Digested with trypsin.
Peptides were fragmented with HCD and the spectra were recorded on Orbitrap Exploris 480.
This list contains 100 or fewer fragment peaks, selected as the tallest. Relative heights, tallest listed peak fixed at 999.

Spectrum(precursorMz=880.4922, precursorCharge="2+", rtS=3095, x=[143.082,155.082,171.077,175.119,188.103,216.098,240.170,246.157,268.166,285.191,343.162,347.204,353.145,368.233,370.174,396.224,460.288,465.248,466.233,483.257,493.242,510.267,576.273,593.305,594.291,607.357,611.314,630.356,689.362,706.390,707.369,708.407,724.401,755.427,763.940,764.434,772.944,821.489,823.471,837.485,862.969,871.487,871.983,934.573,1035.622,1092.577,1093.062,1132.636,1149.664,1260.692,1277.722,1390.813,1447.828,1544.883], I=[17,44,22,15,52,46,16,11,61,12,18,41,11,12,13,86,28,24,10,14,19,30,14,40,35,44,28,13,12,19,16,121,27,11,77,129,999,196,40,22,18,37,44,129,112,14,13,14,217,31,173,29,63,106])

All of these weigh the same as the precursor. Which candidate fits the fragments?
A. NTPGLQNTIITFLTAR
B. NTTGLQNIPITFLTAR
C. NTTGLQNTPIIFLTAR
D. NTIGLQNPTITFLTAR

Result: A, NTPGLQNTIITFLTAR.

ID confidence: 0.99
Identified fragments:
y14++	772.944
y10	1149.664
y7	821.489
y11	1277.722
y8	934.573
y14-NH3++	764.434
y6	708.407
y9	1035.622
y14	1544.883
int PGLQ	396.224
y14-H2O++	763.940
y13	1447.828
int PGL	268.166
a2	188.103
b2	216.098
parent-NH3++	871.983
int PG	155.082
y5	607.357
y3	347.204
y15++	823.471
b6-H2O	593.305
parent-H2O++	871.487
b6-NH3	594.291
y11-NH3	1260.692
int PGLQN	510.267
y12	1390.813
b6	611.314
y4	460.288
b5-H2O	465.248
y1	175.119
b5	483.257
y10-NH3	1132.636
y11-H2O++	630.356
b4	370.174
b4-NH3	353.145
y2	246.157
b5-NH3	466.233